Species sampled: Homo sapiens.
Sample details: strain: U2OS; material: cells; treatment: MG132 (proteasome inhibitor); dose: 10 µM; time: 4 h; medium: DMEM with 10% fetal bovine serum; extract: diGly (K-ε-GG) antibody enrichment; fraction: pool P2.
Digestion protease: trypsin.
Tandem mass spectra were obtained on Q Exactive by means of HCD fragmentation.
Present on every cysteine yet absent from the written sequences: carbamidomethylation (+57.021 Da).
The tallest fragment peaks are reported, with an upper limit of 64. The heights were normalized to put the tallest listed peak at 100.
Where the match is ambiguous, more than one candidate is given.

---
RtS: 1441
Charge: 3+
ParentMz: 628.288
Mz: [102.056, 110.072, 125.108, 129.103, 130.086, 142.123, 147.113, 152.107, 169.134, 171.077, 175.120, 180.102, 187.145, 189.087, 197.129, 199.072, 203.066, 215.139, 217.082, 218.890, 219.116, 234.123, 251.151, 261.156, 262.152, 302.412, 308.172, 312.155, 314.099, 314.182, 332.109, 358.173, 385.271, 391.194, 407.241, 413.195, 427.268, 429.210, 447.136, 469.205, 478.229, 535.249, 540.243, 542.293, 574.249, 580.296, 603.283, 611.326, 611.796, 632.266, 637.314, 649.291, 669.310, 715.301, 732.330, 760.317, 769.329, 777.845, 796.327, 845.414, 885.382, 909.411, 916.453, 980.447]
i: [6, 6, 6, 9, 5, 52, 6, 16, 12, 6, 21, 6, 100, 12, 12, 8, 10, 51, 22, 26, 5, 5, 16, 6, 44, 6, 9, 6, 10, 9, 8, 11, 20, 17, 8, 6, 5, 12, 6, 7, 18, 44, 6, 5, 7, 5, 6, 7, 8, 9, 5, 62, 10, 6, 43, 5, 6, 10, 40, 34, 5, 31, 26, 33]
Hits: {"ITDSEDK(gg)ALM(ox)NGSESR": "99%"}
Formula: C73H123N23O33S; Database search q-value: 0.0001; Source protein: Basigin (BSG, P35613); Organism: Homo sapiens; Neutral mass: 1881.842 Da; Order not fixed by the main ion series: D3-E5
Peak assignments:
  102.06 Imm-E
  175.12 y1
  187.15 a2
  189.09 internal TD-CO
  197.13 b2-H2O
  199.07 internal TD-H2O
  203.07 internal DS
  215.14 b2
  217.08 internal TD
  262.15 y2
  312.16 b3-H2O
  314.10 internal DSE-H2O
  314.18 internal K(gg)A
  332.11 internal DSE
  358.17 internal DK(gg)
  391.19 y3
  427.27 internal K(gg)AL
  429.21 internal DK(gg)A
  447.14 internal DSED
  478.23 y4
  535.25 y5
  542.29 internal DK(gg)AL
  574.25 internal SEDK(gg)
  603.28 y10-NH3^2+
  611.80 y10^2+
  632.27 y6-NH3
  637.31 y11-CH4SO^2+
  649.29 y6
  669.31 y11^2+
  732.33 y7-CH4SO
  796.33 y7
  845.41 y8-CH4SO
  885.38 y15^2+
  909.41 y8
  916.45 y9-CH4SO
  980.45 y9